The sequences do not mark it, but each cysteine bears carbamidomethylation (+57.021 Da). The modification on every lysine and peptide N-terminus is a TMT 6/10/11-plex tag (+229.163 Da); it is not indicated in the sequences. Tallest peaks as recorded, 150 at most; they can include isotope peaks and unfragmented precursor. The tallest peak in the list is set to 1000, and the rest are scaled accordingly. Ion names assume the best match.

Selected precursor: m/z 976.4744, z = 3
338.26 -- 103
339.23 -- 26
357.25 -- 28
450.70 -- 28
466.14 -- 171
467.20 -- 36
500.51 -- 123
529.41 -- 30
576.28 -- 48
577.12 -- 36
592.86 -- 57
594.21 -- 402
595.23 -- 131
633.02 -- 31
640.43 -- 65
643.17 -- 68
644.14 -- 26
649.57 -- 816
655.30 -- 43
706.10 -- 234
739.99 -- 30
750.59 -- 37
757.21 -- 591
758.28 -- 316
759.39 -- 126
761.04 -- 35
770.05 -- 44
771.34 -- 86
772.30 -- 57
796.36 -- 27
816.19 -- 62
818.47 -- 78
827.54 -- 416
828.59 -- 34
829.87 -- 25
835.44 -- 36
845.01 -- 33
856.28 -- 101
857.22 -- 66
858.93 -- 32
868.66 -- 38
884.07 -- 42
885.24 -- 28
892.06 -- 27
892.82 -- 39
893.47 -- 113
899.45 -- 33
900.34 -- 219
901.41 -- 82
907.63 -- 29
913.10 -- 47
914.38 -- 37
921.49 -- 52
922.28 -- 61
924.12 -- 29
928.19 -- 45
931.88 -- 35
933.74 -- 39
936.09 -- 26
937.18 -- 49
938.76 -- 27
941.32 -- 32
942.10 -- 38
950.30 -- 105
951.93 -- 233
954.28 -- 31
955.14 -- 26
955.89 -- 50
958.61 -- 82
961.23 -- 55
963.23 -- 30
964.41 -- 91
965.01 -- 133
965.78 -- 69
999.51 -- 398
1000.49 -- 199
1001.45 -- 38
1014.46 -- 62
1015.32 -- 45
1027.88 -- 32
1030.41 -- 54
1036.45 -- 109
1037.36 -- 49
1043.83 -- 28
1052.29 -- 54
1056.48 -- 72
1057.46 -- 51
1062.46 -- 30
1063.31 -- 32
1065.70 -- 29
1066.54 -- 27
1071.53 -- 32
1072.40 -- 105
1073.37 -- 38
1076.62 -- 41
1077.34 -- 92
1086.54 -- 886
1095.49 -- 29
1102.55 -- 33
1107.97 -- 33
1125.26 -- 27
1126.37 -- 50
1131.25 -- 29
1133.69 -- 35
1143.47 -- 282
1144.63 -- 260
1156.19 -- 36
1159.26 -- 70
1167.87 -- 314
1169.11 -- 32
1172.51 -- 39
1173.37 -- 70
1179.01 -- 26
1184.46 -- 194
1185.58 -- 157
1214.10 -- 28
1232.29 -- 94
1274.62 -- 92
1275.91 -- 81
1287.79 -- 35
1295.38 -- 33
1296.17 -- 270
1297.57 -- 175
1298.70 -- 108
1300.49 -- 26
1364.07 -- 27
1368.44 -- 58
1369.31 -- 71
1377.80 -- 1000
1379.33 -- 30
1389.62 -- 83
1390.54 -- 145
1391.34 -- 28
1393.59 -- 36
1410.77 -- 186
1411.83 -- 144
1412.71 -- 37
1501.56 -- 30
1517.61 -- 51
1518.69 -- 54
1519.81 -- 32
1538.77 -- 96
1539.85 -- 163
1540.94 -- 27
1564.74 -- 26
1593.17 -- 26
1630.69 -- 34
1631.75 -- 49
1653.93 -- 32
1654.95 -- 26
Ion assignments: 338.26: y2 +YR; 466.14: y3 +Q; 594.21: y4 +Q; 757.21: y5 +Y; 856.28: y6 +V; 1086.54: y8 +DD; 1143.47: y9 +G; 1274.62: y10 +M; 1389.62: y11 +D; 1517.61: y12 +Q; 1630.69: y13 +L; 965.01: y16²⁺ +GQL; 643.17: b5; 771.34: b6 +Q; 900.34: b7 +E; 999.51: b8 +V; 1056.48: b9 +G; 1184.46: b10 +Q; 1297.57: b11 +L; 649.57: b11²⁺; 1410.77: b12 +L; 706.10: b12²⁺; 1538.77: b13 +Q; 827.54: b14²⁺ +D; 1036.45: b18²⁺; 1167.87: b20²⁺ +VY; 467.20: y3+i; 595.23: y4+i; 644.14: b5+i; 758.28: y5+i; 857.22: y6+i; 901.41: b7+i; 1000.49: b8+i; 1057.46: b9+i; 1185.58: b10+i; 1298.70: b11+i; 1411.83: b12+i; 1518.69: y12+i
Top hit: PGGTTQEVGQLLQDMGDDVYQQYR
Probability: 98%
Modified residues: only the fixed ones; Elemental formula: C122[13C]4H196N33[15N]O44S; Calculated monoisotopic mass: 2926.3970 Da; Mass error: +1.5 ppm; Share of listed intensity explained: 53%; Backbone bonds with an ion: 17 of 23; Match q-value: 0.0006; Protein: E3 ubiquitin-protein ligase HUWE1 (Huwe1, Q7TMY8); Residues: 1969-1992; Taxon: Mus musculus; Neutral mass: 2926.401 Da; Residues whose order the peaks leave open: P1-T5, Y23-R24

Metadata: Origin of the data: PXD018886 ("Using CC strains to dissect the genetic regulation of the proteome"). Sampled organism(s): Mus musculus. Recorded for this sample: material: liver; strain: Collaborative Cross inbred strains (mixed); mixed: 10 Collaborative Cross mice of both sexes plus pooled reference channel. Digest: trypsin. Acquisition details: instrument Orbitrap Fusion Lumos, fragmentation CID. Fragment masses are of low resolution, good to about 0.5 m/z.